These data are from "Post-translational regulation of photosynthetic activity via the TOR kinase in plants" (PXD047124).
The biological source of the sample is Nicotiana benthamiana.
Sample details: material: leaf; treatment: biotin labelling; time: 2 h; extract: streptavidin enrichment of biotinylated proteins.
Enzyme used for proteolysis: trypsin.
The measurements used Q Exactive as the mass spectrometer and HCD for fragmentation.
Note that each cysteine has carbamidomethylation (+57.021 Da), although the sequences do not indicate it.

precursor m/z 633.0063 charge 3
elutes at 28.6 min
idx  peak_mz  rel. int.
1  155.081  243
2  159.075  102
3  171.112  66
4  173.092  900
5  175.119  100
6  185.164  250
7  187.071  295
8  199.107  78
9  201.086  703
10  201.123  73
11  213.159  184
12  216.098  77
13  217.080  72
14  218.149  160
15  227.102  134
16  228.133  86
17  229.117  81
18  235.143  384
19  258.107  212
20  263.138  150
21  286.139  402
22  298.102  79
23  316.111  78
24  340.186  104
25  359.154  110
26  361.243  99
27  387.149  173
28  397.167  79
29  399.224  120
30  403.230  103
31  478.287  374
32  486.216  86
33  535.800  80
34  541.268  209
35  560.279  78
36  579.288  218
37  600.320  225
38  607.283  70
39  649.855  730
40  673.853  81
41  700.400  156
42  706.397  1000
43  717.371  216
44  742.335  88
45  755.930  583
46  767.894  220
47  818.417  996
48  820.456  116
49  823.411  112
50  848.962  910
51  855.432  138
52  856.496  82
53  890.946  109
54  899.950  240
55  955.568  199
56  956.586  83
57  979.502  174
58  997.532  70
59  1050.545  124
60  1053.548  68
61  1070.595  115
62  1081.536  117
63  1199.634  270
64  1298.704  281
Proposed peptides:
#1 AEGEVIVEDVRPSIGQAK | 0.99
Formula: C81H137N23O29
Calculated monoisotopic mass: 1895.9953 Da
Error: +1.0 ppm
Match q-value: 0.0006
Residues whose order the peaks leave open: A1-E2, P12-I14, G15-Q16, A17-K18
Assigned peaks: int EG-CO (159.075); int IG (171.112); a2 (173.092); int VI-CO (185.164); int EG (187.071); b2 (201.086); y2-NH3 (201.123); int VI (213.159); y2 (218.149); int EV (229.117); b3 (258.107); int GEV (286.139); int EGE-H2O (298.102); int EGE (316.111); a4 (359.154); b4 (387.149); int GEVI (399.224); y4 (403.230); y9 2+ (478.287); b5 (486.216); y10 2+ (535.800); y11 2+ (600.320); y12 2+ (649.855); y7 (700.400); y13 2+ (706.397); y14 2+ (755.930); b15-NH3 2+ (767.894); y15 2+ (820.456); y16 2+ (848.962); y8 (856.496); y9 (955.568); y10 (1070.595); y11 (1199.634); y12 (1298.704)